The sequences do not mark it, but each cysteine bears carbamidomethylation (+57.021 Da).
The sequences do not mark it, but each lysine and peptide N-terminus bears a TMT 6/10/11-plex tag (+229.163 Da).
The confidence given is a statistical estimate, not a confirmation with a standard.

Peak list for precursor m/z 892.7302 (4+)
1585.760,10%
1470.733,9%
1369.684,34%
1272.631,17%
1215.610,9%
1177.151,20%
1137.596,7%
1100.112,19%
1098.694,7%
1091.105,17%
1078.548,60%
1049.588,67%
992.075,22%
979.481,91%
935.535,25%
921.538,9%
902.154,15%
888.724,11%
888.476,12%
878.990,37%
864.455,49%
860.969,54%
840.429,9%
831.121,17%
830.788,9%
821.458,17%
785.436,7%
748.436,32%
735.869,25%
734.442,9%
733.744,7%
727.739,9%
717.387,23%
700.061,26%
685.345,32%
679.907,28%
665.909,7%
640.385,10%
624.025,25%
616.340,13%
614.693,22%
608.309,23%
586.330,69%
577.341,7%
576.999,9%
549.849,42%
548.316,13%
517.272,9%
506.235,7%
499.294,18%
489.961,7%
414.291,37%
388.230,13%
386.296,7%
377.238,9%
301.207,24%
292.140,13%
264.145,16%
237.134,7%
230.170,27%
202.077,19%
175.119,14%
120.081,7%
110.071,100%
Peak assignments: y(1) at 175.119; y(3) at 388.230; y(4) at 517.272; y(5) at 616.340; y(6) at 717.387; y(7) at 864.455; y(8) at 979.481; y(9) at 1078.548; y(10) at 1215.610; y(10)^2 at 608.309; y(11) at 1272.631; y(12) at 1369.684; y(12)^2 at 685.345; y(13) at 1470.733; y(13)^2 at 735.869; y(14) at 1585.760; b(1) at 301.207; b(2) at 414.291; b(4) at 640.385; b(6) at 1098.694; b(6)^2 at 549.849; b(8)^2 at 679.907; b(9)^2 at 748.436; b(9)^3 at 499.294; b(10)^3 at 548.316; b(11)^2 at 878.990; b(11)^3 at 586.330; b(12)^2 at 935.535; b(12)^3 at 624.025; b(13)^2 at 992.075; b(14)^2 at 1049.588; b(14)^3 at 700.061; b(15)^2 at 1100.112; b(15)^3 at 733.744; b(17)^2 at 1177.151; b(18)^3 at 830.788; b(20)^3 at 902.154; b(15)-18^2 at 1091.105; a(2) at 386.296; p-17^4 at 888.476; HV internal at 237.134; PGH internal at 292.140; PGHVD internal at 506.235; imm(H) at 110.071; imm(F) at 120.081; whole tag at 230.170; b(18)^3+i at 831.121; p-17^4+i at 888.724
Peptide matches: {"ALPETKPYHFNIIDTPGHVDFTVEVNR": 0.99}
Bonds covered: 22 of 26 | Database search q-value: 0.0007 | From protein: Elongation factor G (fusA, A0A411DNN3) | Protein positions: 79-105 | Precursor neutral mass: 3566.892 Da | Residues the ladder does not order: P3-E4, T5-K6, P7-Y8, V25-N26

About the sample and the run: Sample origin: Chryseobacterium sp. P567. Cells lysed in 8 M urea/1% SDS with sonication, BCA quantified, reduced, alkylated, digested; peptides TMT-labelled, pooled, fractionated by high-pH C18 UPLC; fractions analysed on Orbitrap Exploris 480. The sample: strain: WX1; material: cells; time: 24 h; medium: doxycycline degradation medium. Enzymatic digestion was performed using trypsin. Mass spectrometer Orbitrap Exploris 480, fragmentation HCD.